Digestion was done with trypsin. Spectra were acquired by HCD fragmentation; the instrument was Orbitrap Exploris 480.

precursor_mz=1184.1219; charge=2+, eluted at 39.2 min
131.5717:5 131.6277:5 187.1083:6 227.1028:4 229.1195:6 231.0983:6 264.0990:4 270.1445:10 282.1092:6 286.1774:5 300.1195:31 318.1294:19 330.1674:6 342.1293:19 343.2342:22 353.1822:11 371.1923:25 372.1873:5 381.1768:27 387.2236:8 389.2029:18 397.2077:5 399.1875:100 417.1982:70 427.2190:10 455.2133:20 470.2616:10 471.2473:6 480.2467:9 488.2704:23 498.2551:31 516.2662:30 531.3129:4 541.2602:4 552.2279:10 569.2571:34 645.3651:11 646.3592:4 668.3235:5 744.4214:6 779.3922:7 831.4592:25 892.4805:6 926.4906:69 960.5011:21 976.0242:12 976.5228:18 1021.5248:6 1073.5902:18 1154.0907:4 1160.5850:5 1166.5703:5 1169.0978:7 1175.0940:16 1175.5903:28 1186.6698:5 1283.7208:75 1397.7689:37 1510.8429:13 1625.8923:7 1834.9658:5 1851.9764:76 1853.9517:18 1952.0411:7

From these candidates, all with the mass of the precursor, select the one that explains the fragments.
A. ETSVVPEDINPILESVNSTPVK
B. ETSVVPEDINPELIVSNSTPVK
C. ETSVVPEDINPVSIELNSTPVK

Selected: A, ETSVVPEDINPILESVNSTPVK. Looking at matched b and y ions, we get 19 for A, 16 for B and 15 for C.

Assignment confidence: firm
Fragment annotation:
m/z 187.1083: internal-SV
m/z 227.1028: internal-PE
m/z 229.1195: internal-DI
m/z 231.0983: b2
m/z 286.1774: internal-SVV
m/z 300.1195: b3-18
m/z 318.1294: b3
m/z 330.1674: internal-LES
m/z 342.1293: internal-PED
m/z 343.2342: y3
m/z 387.2236: internal-TSVV
m/z 389.2029: a4
m/z 399.1875: b4-18
m/z 417.1982: b4
m/z 455.2133: internal-PEDI
m/z 488.2704: a5
m/z 498.2551: b5-18
m/z 516.2662: b5
m/z 531.3129: y5
m/z 569.2571: internal-PEDIN
m/z 645.3651: y6
m/z 744.4214: y7
m/z 831.4592: y8
m/z 926.4906: y17(2+)
m/z 960.5011: y9
m/z 976.0242: y18(2+)
m/z 976.5228: y18(2+) iso1
m/z 1073.5902: y10
m/z 1186.6698: y11
m/z 1283.7208: y12
m/z 1397.7689: y13
m/z 1510.8429: y14
m/z 1625.8923: y15
m/z 1834.9658: y17-17
m/z 1851.9764: y17